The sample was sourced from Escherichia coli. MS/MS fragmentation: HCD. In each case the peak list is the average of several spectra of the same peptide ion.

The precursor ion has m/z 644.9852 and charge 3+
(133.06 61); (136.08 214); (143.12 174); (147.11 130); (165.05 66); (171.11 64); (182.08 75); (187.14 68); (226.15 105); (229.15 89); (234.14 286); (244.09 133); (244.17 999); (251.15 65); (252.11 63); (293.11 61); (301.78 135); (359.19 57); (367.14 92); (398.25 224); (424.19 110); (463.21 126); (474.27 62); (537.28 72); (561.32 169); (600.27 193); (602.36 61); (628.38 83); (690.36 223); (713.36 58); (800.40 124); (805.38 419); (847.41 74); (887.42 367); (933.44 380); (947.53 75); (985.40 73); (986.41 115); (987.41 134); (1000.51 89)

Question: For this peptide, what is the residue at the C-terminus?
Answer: Lysine, written K.

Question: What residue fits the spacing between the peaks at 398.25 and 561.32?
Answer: Observed 163.07, residue mass 163.06, matched to tyrosine (Y).

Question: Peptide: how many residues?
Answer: 16 residues.

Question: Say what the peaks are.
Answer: Y immonium (136.08) | y1 (147.11) | y2 (234.14) | int(DQ) (244.09) | int(LH) (251.15) | int(HN) (252.11) | int(YE) (293.11) | int(HND) (367.14) | b3 (398.25) | y4 (463.21) | b4 (561.32) | y5 (600.27) | b5 (690.36) | y6 (713.36) | b6 (805.38) | y8 (887.42) | b7 (933.44) | y9 (1000.51)

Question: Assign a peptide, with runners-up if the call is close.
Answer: RQIYEDQLSSLHNDSK (0.99)

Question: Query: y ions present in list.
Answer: y1, y2, y4, y5, y6, y8 and y9.

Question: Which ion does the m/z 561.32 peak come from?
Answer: The signal at m/z 561.32 corresponds to b4, namely the first 4 residues (RQIY), charge 1+.